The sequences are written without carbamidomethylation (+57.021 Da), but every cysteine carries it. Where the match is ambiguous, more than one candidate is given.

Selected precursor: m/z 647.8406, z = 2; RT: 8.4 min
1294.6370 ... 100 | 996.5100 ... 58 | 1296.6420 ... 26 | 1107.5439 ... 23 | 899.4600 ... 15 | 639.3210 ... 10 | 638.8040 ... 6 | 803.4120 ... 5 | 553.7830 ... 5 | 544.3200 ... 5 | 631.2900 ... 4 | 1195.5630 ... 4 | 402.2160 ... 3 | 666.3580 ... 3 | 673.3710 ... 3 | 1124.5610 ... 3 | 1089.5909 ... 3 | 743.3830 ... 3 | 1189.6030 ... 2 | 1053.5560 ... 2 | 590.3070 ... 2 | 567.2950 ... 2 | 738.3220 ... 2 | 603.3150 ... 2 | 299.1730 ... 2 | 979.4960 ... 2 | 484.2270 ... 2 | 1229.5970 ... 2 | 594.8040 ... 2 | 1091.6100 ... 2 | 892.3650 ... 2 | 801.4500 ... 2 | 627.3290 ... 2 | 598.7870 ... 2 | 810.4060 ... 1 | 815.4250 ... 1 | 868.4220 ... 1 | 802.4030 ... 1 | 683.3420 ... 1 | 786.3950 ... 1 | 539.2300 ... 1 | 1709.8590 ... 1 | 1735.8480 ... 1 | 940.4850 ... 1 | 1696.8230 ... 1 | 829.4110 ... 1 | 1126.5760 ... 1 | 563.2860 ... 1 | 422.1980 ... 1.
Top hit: AVQPPEEGPSRK (confidence 99%)
Elemental formula: C55H91N17O19
Theoretical neutral mass: 1293.6677 Da
Matched intensity: 39%
Backbone bonds with an ion: 6 of 11
Source protein: Eukaryotic translation initiation factor 4B (Eif4b, Q8BGD9)
Taxon: Mus musculus
Residues the ladder does not order: A1-V2, G8-K12
Peak identities: {"y9": 996.5100, "y10-NH3": 1107.5439, "y8": 899.4600, "parent-NH3++": 639.3210, "y10-H2O++": 553.7830, "y5": 544.3200, "y6": 673.3710, "y10": 1124.5610, "y11-H2O++": 603.3150, "b3": 299.1730, "y9-NH3": 979.4960, "y7": 802.4030}

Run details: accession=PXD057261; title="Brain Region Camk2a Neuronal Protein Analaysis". Sample from Mus musculus. Recorded for this sample: extract: BONCAT-labelled protein enrichment (DBCO beads). Proteins were cut into peptides with trypsin. Acquired on timsTOF Pro.